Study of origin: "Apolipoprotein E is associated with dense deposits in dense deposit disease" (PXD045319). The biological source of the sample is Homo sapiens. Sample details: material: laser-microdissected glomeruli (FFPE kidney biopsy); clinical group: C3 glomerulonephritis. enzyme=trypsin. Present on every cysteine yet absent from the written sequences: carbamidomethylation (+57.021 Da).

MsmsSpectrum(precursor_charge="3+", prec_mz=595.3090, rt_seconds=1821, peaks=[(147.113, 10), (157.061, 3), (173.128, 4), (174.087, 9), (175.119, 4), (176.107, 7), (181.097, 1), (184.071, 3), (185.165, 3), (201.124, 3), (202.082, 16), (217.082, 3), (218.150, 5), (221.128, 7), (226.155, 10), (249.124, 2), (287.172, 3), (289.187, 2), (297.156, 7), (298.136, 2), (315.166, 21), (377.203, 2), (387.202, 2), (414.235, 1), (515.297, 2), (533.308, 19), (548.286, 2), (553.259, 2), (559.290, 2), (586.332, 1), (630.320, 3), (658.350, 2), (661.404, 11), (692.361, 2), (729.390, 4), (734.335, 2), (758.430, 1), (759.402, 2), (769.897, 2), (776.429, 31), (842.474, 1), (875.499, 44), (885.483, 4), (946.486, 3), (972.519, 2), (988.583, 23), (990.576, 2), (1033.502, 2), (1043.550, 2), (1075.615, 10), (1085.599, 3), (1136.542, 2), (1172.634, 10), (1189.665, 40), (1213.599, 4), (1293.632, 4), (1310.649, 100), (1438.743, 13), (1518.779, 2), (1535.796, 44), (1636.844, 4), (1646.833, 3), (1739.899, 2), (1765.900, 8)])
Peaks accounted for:
175.119 → y1
548.286 → y4
1213.599 → y10
1310.649 → y11
1438.743 → y12
1535.796 → y13
1636.844 → y14
249.124 → b2
1033.502 → y9-NH3
1293.632 → y11-NH3
1518.779 → y13-NH3
759.402 → y13-H2O^2
221.128 → a2
Possible peptides: {"FTPKPYTSSARPFER": "near certain"}
Modified residues: none | Elemental formula: C82H122N22O23 | Theoretical neutral mass: 1782.9053 Da | Mass error: -0.1 ppm | Backbone bonds with an ion: 7 of 14 | Protein's organism: Homo sapiens | Precursor neutral mass: 1782.905 Da
Apparently also in the isolation window: NSLVDKPFAAK/2 at m/z 595.33, with y1 147.113, b2 202.082, y2 218.150, y3 289.187, b3 315.166, b4 414.235, y5 533.308, y6 661.404, y7 776.429, y8 875.499, b9 972.519, y9 988.583, b10 1043.550, y10 1075.615